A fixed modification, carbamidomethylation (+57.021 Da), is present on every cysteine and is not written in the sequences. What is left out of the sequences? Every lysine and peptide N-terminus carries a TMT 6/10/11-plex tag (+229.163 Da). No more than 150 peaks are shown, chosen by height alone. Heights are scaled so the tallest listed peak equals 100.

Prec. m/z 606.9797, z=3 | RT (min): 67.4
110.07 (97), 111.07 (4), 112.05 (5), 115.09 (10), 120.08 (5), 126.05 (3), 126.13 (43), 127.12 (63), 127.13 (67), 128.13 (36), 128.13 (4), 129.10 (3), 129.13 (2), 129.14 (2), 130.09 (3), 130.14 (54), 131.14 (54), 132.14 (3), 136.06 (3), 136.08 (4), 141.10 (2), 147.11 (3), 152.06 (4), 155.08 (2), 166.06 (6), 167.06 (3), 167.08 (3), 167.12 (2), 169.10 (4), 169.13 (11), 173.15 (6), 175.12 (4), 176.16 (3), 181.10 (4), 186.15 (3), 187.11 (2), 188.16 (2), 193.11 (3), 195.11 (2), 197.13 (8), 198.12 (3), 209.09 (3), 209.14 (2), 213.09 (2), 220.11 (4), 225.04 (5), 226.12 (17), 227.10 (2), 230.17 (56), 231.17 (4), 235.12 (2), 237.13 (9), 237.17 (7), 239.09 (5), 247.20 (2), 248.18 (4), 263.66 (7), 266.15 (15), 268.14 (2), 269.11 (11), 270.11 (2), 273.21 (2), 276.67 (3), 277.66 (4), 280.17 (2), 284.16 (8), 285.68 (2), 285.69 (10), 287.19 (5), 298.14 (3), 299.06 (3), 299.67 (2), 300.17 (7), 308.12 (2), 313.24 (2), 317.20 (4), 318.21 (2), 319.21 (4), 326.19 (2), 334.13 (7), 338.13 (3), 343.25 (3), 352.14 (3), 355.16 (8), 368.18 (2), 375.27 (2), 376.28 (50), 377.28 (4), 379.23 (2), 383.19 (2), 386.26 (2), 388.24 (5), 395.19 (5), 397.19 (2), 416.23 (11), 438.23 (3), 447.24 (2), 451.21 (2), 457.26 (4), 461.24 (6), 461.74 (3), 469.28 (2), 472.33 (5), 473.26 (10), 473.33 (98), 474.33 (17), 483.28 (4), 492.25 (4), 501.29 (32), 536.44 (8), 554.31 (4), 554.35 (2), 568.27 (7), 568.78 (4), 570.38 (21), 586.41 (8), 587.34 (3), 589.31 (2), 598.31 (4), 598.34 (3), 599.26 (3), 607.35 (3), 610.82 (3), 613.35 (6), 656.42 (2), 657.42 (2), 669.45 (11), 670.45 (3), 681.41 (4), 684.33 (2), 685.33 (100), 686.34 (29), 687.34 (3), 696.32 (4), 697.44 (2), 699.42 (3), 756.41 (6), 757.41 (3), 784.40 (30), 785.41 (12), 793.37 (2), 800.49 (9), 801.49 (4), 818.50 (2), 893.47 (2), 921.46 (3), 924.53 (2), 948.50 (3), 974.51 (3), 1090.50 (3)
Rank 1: GEGPDVHMT[Phospho]LPK 0.99
Molecular formula: C71[13C]8H130N17[15N]2O25PS | Calculated monoisotopic mass: 1817.9153 Da | Share of listed intensity explained: 69% | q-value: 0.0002 | Protein: Neuroblast differentiation-associated protein AHNAK (AHNAK, Q09666) | Precursor neutral mass: 1817.917 Da | Stretches of unproven order: P4-D5, M8-T9
What each peak is: 110.07 (immonium H), 111.07 (immonium H M+1), 126.13 (reporter ion), 127.12 (reporter ion), 127.13 (reporter ion), 128.13 (reporter ion), 128.13 (reporter ion), 129.13 (reporter ion), 129.14 (reporter ion), 130.14 (reporter ion), 131.14 (reporter ion), 132.14 (reporter ion M+1), 155.08 (internal GP), 209.14 (internal VH-CO), 213.09 (internal PD), 230.17 (cleaved tag), 231.17 (cleaved tag M+1), 237.13 (internal VH), 237.17 (y2++), 269.11 (internal HM), 270.11 (internal GPD), 287.19 (b1), 368.18 (internal VHM), 376.28 (y1), 377.28 (y1 M+1), 388.24 (a2), 416.23 (b2), 461.24 (b7++), 461.74 (b7++ M+1), 469.28 (y6-H3PO4++), 473.26 (b3), 473.33 (y2), 474.33 (y2 M+1), 568.27 (b9-H3PO4++), 568.78 (b9-H3PO4++ M+1), 586.41 (y3), 669.45 (y4-H3PO4), 670.45 (y4-H3PO4 M+1), 685.33 (b5), 686.34 (b5 M+1), 687.34 (b5 M+2), 756.41 (a6), 757.41 (a6 M+1), 784.40 (b6), 785.41 (b6 M+1), 800.49 (y5-H3PO4), 801.49 (y5-H3PO4 M+1), 893.47 (a7), 921.46 (b7)

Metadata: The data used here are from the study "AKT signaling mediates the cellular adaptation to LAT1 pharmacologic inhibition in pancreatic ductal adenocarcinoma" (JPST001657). Sample species: Homo sapiens. The proteins were cleaved with trypsin. Mass spectrometer used: Q Exactive.